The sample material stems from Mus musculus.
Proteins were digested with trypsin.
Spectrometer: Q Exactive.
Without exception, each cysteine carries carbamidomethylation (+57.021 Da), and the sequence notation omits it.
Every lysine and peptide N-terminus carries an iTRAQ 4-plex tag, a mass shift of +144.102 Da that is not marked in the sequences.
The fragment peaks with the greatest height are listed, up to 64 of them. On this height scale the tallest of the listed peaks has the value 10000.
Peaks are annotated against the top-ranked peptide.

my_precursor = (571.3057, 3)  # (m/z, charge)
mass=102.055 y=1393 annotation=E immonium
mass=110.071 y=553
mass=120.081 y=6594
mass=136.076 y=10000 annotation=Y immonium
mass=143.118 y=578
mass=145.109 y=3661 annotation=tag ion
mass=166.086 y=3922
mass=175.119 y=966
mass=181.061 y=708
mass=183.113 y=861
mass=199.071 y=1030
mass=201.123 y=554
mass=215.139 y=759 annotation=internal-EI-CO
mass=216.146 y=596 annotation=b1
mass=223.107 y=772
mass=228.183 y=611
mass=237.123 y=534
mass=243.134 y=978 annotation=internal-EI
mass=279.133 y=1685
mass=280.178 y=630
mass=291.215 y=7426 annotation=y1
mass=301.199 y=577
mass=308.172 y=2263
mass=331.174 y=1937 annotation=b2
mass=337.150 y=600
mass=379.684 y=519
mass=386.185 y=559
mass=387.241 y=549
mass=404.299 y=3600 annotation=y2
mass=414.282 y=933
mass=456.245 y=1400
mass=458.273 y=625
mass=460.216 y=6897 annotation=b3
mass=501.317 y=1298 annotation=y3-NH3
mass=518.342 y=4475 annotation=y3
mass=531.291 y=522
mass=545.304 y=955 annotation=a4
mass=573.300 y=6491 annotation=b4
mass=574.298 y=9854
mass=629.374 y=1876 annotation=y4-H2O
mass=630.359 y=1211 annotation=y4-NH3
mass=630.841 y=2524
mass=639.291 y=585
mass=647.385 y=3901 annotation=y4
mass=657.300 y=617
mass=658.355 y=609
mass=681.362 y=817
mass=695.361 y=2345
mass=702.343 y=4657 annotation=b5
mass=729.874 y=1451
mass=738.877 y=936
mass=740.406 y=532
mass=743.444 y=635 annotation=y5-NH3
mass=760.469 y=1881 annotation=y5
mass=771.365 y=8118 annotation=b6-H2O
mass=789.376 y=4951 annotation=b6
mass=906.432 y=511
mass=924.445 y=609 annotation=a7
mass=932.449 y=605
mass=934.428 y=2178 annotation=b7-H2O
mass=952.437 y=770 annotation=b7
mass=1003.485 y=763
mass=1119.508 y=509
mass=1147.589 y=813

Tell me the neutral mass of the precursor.
Take the m/z, subtract 1.00728, multiply what remains by 3, and you get 1710.895 Da.

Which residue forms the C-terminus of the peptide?
Residue: lysine (K).

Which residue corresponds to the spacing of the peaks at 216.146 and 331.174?
The gap comes to 115.028. The residue that fits is aspartate (D), residue mass 115.027.

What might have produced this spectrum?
{"ADEIESYLENLK": "99%"}

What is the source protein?
Transmembrane protein 87A (Tmem87a, Q8BXN9), residues 98 to 109.

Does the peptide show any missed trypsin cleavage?
None were missed.

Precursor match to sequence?
theoretical_mz=571.3046; error=+1.9 ppm.

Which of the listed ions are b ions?
b1, b2, b3, b4, b5, b6 and b7.